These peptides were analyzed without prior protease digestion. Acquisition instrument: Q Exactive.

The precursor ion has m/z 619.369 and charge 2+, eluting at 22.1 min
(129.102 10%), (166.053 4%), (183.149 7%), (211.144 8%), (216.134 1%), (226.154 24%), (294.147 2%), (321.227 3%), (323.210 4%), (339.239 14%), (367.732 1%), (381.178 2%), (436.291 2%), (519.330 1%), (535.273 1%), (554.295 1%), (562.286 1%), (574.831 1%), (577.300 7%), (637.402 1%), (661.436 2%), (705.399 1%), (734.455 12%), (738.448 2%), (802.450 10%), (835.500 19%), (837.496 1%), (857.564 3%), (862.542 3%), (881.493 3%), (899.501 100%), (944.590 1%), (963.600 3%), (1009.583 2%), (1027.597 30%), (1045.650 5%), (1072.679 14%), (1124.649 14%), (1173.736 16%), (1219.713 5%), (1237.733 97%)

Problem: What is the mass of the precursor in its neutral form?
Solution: A neutral mass of 1236.723 Da follows from (m/z − 1.00728) × 2.

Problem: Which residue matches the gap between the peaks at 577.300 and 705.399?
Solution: The observed gap, 128.099, agrees with the residue mass of lysine (K), 128.095.

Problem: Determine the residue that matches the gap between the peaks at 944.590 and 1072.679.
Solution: Measured gap 128.089 versus residue mass 128.095: a match to lysine (K).

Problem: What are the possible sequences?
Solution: LPKPPKPVSKM(+15.99)
Confidence: high

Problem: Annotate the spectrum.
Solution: 899.501 y8, 1237.733 precursor, 1027.597 y9, 226.154 internal-PK, 835.500 y8-CH4SO, 1124.649 y10, 339.239 b3, 1072.679 b10, 802.450 y7, 211.144 b2, 183.149 a2, 577.300 y5, 166.053 y1, 323.210 internal-PKP, 857.564 b8, 963.600 y9-CH4SO, 881.493 y8-H2O, 321.227 b3-H2O, 1009.583 y9-H2O, 294.147 y2, 381.178 y3, 436.291 b4, 738.448 y7-CH4SO, 661.436 b6, 637.402 internal-PKPVSK, 216.134 internal-SK, 944.590 b9, 519.330 internal-PPKPV, 705.399 y6

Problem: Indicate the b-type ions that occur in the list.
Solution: b2, b3, b4, b6, b8, b9 and b10.